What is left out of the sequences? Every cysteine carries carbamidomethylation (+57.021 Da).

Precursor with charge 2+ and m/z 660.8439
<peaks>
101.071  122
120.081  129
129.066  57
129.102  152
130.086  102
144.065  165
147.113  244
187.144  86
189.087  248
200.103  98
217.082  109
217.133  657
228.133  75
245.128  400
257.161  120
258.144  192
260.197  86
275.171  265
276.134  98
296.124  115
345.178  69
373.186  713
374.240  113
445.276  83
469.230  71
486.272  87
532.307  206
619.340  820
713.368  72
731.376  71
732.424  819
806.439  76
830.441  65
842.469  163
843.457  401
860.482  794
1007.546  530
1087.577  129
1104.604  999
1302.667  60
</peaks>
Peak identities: 147.113 (y1 +K), 275.171 (y2 +Q), 374.240 (y3 +V), 445.276 (y4 +A), 532.307 (y5 +S), 619.340 (y6 +S), 732.424 (y7 +I), 860.482 (y8 +Q), 1007.546 (y9 +F), 1104.604 (y10 +P), 217.082 (b2 +DT), 129.102 (y1-H2O), 130.086 (y1-NH3), 257.161 (y2-H2O), 258.144 (y2-NH3), 842.469 (y8-H2O), 843.457 (y8-NH3), 1087.577 (y10-NH3), 296.124 (b3-H2O), 189.087 (a2), 217.133 (int. PF-CO), 228.133 (int. VQ), 245.128 (int. PF), 276.134 (int. FQ), 345.178 (int. SSAV), 373.186 (int. PFQ), 486.272 (int. PFQI), 101.071 (imm(Q)), 120.081 (imm(F))
Sequence: DTPFQISSAVQK
Est. probability: 99%
Formula: C58H93N15O20
Calculated monoisotopic mass: 1319.6721 Da
Backbone bonds with an ion: 10 of 11
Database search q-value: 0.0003
Precursor neutral mass: 1319.673 Da
Order taken from the database: D1-T2

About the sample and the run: Cleaved with trypsin. Acquisition was done on Orbitrap Fusion Lumos.